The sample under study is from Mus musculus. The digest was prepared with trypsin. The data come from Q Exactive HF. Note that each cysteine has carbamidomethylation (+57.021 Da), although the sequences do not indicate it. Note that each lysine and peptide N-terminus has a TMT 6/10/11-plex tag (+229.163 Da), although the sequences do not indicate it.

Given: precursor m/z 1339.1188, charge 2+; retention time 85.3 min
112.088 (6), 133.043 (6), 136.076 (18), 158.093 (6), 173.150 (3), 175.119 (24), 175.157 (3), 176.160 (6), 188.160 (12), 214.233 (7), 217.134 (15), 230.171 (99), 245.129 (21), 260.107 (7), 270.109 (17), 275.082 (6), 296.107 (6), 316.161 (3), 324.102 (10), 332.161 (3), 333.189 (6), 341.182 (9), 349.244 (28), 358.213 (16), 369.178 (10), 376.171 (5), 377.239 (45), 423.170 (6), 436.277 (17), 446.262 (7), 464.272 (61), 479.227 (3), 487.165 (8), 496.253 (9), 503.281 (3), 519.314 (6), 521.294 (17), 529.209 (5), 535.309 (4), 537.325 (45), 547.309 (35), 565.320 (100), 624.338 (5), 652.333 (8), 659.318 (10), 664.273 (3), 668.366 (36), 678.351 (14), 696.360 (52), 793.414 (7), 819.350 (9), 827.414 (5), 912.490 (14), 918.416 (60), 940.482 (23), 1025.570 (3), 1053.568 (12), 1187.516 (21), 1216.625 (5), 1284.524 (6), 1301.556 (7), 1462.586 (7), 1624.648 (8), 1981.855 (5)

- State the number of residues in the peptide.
  The peptide is 20 residues long.

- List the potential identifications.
  FSTMPFLYCNPGDVCYYASR
Match probability: 99%
Competing matches: none close

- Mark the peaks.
  565.320 b3; 230.171 tag ion; 464.272 b2; 918.416 y7; 696.360 b4; 537.325 a3; 377.239 b1; 668.366 a4; 547.309 b3-18; 349.244 a1; 175.119 y1; 940.482 b6; 245.129 int(PF); 1187.516 y10; 136.076 imm. Y; 436.277 a2; 270.109 int(PGD); 358.213 int(PFL); 217.134 int(PF-28); 678.351 b4-18; 912.490 a6; 1053.568 b7; 324.102 int(YC); 659.318 y5; 369.178 int(PGDV); 819.350 y6; 496.253 y4; 487.165 int(CYY); 1624.648 y13; 260.107 int(VC); 793.414 b5; 1301.556 y11; 446.262 b2-18; 333.189 y3; 423.170 int(VCY); 296.107 int(YC-28); 275.082 int(CN); 1284.524 y11-17; 112.088 imm. R-17; 133.043 imm. C(cam); 158.093 y1-17; 1981.855 y16; 529.209 int(PGDVC); 376.171 int(MPF); 1216.625 b8; 316.161 y3-17; 1025.570 a7; 479.227 y4-17

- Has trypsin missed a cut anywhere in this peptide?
  No missed sites.